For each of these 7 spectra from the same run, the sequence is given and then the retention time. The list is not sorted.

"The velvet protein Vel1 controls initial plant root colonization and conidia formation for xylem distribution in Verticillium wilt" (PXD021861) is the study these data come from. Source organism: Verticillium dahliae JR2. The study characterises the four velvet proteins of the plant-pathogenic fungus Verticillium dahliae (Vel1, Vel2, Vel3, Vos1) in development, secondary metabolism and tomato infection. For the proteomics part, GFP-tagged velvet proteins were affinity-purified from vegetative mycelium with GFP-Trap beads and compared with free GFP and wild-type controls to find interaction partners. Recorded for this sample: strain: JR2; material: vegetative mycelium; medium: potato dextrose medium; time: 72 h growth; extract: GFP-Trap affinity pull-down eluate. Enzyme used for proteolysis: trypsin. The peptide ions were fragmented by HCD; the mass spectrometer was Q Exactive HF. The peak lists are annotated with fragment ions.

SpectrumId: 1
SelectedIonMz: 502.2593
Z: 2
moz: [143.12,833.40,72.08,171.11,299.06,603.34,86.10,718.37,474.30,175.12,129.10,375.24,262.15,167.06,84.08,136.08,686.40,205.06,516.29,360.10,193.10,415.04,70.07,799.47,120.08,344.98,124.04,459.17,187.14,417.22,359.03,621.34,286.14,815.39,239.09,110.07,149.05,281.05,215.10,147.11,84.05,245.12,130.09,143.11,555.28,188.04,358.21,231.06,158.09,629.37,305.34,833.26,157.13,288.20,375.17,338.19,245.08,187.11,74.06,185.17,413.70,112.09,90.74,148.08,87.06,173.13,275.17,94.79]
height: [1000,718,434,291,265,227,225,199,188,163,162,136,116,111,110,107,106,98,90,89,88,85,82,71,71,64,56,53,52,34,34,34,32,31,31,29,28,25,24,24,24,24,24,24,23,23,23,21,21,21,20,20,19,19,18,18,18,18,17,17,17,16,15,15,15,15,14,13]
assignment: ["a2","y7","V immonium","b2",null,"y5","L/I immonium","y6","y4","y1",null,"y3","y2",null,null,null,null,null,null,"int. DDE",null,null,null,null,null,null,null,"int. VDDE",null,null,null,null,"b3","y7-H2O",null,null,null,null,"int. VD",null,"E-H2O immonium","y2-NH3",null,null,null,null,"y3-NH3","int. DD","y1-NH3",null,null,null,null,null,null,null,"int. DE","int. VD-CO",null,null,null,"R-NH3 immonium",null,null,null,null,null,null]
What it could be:
1) AVDDEVLSR | 99%
Eluted at 20.5 min

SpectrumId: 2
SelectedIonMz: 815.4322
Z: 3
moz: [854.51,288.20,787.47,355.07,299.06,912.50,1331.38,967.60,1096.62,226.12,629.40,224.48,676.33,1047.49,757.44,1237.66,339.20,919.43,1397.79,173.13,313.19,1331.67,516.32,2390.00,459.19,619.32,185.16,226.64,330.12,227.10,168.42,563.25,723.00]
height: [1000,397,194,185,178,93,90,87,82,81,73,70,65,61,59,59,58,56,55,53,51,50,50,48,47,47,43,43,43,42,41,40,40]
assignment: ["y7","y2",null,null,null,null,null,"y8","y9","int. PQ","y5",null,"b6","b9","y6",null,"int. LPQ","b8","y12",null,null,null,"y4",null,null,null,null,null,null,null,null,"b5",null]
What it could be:
1) AAYEQLNEQLSTELPQLIDLR | 99%
Eluted at 74.6 min

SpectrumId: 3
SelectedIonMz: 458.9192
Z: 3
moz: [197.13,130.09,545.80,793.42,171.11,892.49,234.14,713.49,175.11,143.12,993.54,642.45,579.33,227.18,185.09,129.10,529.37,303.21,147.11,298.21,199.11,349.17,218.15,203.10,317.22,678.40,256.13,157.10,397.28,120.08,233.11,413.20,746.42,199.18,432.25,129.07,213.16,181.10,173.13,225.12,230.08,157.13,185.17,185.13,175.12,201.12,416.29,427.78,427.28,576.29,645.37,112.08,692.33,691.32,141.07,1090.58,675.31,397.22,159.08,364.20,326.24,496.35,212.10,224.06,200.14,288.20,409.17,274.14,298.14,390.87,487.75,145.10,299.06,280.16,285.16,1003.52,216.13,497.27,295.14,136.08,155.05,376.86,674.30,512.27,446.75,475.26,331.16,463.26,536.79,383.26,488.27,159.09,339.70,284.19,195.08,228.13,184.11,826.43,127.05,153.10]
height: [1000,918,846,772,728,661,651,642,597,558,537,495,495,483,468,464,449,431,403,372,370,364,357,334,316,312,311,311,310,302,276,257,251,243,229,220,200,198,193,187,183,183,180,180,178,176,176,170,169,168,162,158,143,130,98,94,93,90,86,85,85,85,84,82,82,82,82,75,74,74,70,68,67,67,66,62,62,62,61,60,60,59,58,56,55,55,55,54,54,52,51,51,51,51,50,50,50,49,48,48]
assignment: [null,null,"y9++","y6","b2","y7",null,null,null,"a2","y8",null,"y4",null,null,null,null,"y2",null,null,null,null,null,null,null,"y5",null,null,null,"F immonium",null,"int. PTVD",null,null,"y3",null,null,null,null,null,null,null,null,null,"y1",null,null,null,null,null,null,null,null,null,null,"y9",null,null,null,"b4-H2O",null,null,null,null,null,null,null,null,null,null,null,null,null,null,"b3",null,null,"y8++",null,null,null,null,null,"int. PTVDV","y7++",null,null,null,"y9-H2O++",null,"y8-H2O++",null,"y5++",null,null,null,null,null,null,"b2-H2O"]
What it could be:
1) LGNPTVDVFEKR | 99%
Likely also present: TTAILVVAK/2 at m/z 458.30, with y1 147.11, b2 203.10, y2 218.15, b3 274.14, y3 317.22, y4 416.29, y5 529.37, y6 642.45, y7 713.49
Eluted at 27.7 min

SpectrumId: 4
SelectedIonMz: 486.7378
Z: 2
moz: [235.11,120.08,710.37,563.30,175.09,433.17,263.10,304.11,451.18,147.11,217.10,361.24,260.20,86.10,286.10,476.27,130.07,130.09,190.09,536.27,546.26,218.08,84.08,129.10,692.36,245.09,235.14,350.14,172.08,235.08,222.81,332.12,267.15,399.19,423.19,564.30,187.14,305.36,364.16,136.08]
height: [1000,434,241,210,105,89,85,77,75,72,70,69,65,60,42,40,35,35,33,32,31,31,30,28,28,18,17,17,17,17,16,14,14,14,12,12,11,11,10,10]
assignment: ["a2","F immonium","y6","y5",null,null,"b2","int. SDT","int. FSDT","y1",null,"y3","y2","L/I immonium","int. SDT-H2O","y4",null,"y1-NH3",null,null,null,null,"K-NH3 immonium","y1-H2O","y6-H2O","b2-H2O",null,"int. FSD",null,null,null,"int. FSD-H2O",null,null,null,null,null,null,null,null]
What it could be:
1) DFFSDTIK | 99%
Eluted at 45.8 min

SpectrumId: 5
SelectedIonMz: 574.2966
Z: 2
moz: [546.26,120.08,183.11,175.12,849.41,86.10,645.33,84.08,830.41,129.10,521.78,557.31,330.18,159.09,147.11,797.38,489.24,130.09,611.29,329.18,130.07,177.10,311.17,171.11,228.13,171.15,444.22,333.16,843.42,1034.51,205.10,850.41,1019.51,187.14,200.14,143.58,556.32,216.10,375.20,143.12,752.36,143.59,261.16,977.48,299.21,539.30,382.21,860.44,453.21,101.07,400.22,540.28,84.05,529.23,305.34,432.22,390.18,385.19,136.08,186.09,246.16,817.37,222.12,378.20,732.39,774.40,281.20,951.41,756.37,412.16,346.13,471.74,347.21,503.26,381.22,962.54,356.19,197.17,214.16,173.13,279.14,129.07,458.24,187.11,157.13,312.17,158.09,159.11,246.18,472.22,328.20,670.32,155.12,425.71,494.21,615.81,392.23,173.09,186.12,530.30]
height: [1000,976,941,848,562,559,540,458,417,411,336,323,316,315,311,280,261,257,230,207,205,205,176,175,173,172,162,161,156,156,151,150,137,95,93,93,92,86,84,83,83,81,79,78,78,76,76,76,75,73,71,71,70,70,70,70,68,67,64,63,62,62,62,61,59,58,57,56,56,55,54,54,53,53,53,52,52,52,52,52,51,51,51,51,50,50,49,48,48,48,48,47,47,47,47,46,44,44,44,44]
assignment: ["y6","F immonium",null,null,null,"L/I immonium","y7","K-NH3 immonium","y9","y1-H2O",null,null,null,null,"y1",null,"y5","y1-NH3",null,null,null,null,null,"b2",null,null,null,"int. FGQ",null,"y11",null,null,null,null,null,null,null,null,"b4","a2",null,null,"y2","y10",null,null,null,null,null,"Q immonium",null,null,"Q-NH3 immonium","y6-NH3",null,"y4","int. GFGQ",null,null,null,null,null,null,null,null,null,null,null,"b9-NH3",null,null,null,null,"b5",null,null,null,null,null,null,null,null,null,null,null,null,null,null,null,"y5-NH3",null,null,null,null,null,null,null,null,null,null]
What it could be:
1) LGFGQVGGGNNK | 99%
Eluted at 21.7 min

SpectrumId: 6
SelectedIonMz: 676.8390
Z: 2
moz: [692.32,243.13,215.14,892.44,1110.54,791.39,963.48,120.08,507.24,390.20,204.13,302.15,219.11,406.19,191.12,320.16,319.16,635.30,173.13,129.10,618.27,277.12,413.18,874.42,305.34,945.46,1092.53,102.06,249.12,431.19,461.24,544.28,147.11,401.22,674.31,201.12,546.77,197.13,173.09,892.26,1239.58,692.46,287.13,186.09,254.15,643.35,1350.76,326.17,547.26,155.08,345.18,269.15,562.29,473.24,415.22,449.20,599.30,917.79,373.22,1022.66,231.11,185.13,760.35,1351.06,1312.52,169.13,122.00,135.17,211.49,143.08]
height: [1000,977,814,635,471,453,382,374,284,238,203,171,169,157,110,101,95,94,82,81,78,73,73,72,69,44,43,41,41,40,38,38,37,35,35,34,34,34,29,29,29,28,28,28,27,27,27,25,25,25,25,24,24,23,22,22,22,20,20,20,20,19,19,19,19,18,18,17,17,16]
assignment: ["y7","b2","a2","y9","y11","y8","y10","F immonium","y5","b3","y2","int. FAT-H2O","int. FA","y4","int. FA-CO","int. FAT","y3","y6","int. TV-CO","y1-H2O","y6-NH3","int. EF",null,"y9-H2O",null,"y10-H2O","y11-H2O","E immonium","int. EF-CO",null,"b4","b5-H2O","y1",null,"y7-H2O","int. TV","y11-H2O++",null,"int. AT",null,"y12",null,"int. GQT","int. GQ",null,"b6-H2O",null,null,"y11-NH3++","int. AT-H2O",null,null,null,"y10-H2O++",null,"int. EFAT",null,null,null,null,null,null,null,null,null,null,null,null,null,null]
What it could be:
1) LEFATVGQTSDGK | 99%
Eluted at 28.5 min

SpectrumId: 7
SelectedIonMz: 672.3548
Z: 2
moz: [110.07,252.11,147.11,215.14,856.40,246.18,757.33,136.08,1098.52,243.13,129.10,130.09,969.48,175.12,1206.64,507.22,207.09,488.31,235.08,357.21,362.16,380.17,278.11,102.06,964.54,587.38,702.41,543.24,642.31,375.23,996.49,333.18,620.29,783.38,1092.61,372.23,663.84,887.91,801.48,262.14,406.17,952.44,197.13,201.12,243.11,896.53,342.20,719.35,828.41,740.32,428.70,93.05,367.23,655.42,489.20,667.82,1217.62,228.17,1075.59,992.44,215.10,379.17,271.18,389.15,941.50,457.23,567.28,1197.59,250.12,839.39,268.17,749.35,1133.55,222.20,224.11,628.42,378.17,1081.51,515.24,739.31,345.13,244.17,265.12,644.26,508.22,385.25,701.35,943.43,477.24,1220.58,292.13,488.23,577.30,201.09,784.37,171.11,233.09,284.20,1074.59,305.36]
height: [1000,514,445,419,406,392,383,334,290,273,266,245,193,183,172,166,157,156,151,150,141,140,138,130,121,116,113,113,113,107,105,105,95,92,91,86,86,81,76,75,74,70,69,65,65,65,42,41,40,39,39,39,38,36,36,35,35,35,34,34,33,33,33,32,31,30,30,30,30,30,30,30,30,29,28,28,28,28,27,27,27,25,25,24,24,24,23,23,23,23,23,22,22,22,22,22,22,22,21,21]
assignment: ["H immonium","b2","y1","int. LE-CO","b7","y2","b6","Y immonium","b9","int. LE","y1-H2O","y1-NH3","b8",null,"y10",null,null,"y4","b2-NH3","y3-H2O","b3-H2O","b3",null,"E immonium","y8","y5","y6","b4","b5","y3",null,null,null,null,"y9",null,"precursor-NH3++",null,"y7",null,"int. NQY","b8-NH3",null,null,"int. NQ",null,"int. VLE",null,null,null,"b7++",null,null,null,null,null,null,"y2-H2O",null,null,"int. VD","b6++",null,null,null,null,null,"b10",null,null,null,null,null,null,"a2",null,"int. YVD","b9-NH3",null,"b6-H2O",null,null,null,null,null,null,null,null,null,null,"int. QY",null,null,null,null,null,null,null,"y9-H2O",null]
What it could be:
1) HNQYVDVLEVK | 99%
Eluted at 28.0 min